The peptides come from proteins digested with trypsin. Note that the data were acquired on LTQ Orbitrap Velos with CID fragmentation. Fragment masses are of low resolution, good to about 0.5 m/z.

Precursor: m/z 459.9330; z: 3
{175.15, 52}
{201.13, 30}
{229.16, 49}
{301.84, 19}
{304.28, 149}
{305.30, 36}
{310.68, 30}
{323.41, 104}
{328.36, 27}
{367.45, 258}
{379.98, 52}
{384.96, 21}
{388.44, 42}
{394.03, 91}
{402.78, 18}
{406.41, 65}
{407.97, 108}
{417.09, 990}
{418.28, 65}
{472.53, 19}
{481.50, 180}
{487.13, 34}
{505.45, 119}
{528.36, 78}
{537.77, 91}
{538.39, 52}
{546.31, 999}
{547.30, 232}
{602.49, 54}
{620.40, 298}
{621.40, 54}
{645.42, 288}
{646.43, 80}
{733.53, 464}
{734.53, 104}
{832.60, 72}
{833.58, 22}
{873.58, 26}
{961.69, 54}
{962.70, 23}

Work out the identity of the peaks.
  175.15 y1 +R
  304.28 y2 +E
  546.31 y4 +EL
  645.42 y5 +V
  323.41 y5(2+)
  379.98 y6(2+) +L
  873.58 y7 +D
  487.13 y8(2+) +V
  406.41 b1 +[iTRAQ8plex]-T
  505.45 b2 +V
  620.40 b3 +D
  733.53 b4 +L
  367.45 b4(2+)
  832.60 b5 +V
  417.09 b5(2+)
  961.69 b6 +E
  481.50 b6(2+)
  537.77 b7(2+) +L
  528.36 y4-H2O
  407.97 b5-H2O(2+)
  547.30 y4+i
  621.40 b3+i
  646.43 y5+i
  734.53 b4+i
  833.58 b5+i
  962.70 b6+i

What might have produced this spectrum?
[iTRAQ8plex]-TVDLVELER
Chance of being right: 99%
Lower-ranked matches: none in contention

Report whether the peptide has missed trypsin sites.
None were missed.

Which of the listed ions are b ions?
b1, b2, b3, b4, b5, b6 and b7.